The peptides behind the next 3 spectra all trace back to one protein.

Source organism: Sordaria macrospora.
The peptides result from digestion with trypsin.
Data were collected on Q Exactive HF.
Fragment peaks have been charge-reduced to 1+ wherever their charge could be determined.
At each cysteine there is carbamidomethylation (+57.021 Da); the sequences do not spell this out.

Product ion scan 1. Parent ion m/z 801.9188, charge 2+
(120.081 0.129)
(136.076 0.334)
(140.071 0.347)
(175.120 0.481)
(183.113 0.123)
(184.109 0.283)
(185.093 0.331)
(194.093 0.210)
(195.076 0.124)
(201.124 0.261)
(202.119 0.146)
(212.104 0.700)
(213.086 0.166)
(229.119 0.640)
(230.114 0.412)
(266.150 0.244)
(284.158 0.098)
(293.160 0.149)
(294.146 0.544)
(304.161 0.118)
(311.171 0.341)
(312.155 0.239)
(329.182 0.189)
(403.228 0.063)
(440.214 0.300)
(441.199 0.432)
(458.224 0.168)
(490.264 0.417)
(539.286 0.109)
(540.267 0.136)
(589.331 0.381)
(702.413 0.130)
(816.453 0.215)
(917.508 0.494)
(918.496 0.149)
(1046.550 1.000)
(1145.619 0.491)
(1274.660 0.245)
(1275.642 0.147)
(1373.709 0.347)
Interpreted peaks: y9 at 1046.550, b2-H2O at 212.104, VE internal at 229.119, y8 at 917.508, y10 at 1145.619, y1 at 175.120, b4-NH3 at 441.199, y4 at 490.264, b2 at 230.114, y5 at 589.331, y12 at 1373.709, b3-H2O at 311.171, b4-H2O at 440.214, TV internal at 201.124, y11 at 1274.660, b3-NH3 at 312.155, y7 at 816.453, b3 at 329.182, b4 at 458.224, b2-NH3 at 213.086, a2 at 202.119, b5-NH3 at 540.267, y6 at 702.413, TV-H2O internal at 183.113, y2 at 304.161, b5-H2O at 539.286, y3 at 403.228
Suggested sequence: QTVEVETNIVSVER, probability 99%

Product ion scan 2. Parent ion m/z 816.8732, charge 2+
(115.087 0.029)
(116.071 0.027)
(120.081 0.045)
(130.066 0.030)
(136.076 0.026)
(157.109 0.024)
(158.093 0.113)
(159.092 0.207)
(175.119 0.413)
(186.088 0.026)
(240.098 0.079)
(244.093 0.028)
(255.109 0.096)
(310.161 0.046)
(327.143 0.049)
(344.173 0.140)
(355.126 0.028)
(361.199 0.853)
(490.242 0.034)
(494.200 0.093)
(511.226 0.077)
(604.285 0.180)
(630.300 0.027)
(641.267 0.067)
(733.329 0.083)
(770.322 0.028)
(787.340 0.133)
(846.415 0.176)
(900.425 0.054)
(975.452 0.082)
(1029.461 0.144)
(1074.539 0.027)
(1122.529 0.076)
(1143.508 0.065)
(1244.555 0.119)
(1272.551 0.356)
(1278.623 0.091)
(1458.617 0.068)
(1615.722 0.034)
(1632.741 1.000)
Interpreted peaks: p at 1632.741, y2 at 361.199, y1 at 175.119, b10 at 1272.551, immonium W at 159.092, y4 at 604.285, y6 at 846.415, b8 at 1029.461, y2-NH3 at 344.173, b6 at 787.340, a10 at 1244.555, y1-NH3 at 158.093, b4-NH3 at 494.200, y9 at 1278.623, y5 at 733.329, y7 at 975.452, b2 at 240.098, b4 at 511.226, y8 at 1122.529, b5-NH3 at 641.267, b9 at 1143.508, b7 at 900.425, immonium F at 120.081, y3 at 490.242, b3 at 355.126, QD internal at 244.093, y1-H2O at 157.109
Suggested sequence: (-17.03)-QQDRFELENEWR, probability 99%

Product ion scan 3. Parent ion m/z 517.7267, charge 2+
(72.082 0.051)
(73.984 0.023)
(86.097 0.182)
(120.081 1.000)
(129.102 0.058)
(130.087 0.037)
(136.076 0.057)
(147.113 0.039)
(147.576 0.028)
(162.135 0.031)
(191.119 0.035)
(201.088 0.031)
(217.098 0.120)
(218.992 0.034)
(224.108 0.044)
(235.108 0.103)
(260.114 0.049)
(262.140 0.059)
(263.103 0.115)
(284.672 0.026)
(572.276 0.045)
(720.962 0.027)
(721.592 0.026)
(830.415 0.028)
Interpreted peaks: immonium F at 120.081, b2 at 263.103, a2 at 235.108, y2 at 262.140, y1-H2O at 129.102, immonium Y at 136.076, y4 at 572.276, y1 at 147.113, y1-NH3 at 130.087, AE internal at 201.088
Suggested sequence: FDAEFYDK, probability 98%

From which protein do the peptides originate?
Metal resistance protein YCF1 (SMACR_01966, A0A8S8ZFP1).